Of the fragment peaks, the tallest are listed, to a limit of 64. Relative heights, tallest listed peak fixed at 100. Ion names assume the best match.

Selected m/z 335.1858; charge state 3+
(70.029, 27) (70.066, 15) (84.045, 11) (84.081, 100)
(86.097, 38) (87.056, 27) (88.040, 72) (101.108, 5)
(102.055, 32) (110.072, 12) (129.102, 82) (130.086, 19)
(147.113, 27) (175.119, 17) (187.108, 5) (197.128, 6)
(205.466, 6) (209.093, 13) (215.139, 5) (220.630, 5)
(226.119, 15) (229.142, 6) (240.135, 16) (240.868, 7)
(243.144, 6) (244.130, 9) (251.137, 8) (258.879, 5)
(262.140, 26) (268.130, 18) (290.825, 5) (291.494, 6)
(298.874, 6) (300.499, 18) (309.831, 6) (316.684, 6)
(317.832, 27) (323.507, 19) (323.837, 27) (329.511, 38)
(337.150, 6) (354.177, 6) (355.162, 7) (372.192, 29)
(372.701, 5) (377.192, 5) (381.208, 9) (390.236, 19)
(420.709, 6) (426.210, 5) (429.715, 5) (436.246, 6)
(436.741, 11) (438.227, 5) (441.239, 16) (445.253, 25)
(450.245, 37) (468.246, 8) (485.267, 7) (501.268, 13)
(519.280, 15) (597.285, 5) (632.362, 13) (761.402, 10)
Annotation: y1+ 147.113, y2+ 262.140, y3+ 390.236, y4+ 519.280, y5+ 632.362, y5++ 316.684, y6+ 761.402, y6++ 381.208, y7++ 445.253, b2+ 243.144, b3+ 372.192, b4+ 485.267, y1-H2O+ 129.102, y1-NH3+ 130.086, y2-H2O+ 244.130, y3-NH3++ 187.108, y4-H2O+ 501.268, y4-H2O++ 251.137, y7-H2O++ 436.246, y7-NH3++ 436.741, b2-NH3+ 226.119, b3-H2O+ 354.177, b3-NH3+ 355.162, b4-NH3+ 468.246, b5-NH3+ 597.285, b7-NH3++ 420.709, a1+ 87.056, precursor-NH3+++ 329.511, Imm-E-H2O 84.045, Imm-K-NH3 84.081, Imm-L/I 86.097, Imm-D 88.040, Imm-K 101.108, Imm-E 102.055
Possible peptides:
  NKEIEKDK (99%)
Modifications: none
Molecular formula: C42H74N12O16
Monoisotopic mass: 1002.5346 Da
Intensity explained: 67%
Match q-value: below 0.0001
Protein: Structural maintenance of chromosomes protein 1A (SMC1A, Q14683)
Organism: Homo sapiens

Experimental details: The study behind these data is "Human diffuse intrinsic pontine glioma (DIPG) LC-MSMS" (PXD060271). Species sampled: Homo sapiens. Peptides were generated by digestion with trypsin. Fragment spectra were generated by HCD and measured on Q Exactive HF.